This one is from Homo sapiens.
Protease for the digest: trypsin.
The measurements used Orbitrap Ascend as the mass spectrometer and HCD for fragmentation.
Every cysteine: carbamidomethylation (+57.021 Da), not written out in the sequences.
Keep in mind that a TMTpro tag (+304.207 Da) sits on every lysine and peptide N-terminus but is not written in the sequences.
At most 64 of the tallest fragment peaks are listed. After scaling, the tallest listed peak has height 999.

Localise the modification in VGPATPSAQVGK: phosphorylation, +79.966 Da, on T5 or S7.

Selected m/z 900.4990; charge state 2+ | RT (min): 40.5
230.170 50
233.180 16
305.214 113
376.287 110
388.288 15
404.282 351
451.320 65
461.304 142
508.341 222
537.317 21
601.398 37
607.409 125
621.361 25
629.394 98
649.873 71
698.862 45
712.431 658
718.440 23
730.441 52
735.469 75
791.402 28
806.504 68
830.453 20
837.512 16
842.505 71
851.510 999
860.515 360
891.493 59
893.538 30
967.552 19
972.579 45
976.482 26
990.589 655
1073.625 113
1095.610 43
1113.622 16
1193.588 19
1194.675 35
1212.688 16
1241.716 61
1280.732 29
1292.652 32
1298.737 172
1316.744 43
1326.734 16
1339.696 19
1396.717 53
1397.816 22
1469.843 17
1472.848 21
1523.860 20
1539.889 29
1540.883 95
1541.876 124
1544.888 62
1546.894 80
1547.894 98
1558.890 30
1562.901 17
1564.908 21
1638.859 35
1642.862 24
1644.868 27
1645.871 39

The evidence from y6 at 893.538 and y7 at 990.589 fits T5 and not S7. The modification lies on T5, hence VGPAT(ph)PSAQVGK.

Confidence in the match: secure, 99%
What each peak is:
mz,ion
305.214,whole tag
376.287,a1
404.282,b1
451.320,y1
461.304,b2
508.341,y2
537.317,y8-H3PO4 2+
601.398,a4
607.409,y3
621.361,y10-H3PO4 2+
629.394,b4
649.873,y11-H3PO4 2+
698.862,y11 2+
712.431,b5-H3PO4
718.440,y4-NH3
735.469,y4
806.504,y5
851.510,p-H3PO4 2+
891.493,p-H2O 2+
893.538,y6
967.552,b8-H3PO4
972.579,y7-H2O
976.482,b7-H2O
990.589,y7
1073.625,y8-H3PO4
1095.610,b9-H3PO4
1193.588,b9
1194.675,b10-H3PO4
1241.716,y10-H3PO4
1292.652,b10
1298.737,y11-H3PO4
1339.696,y10
1396.717,y11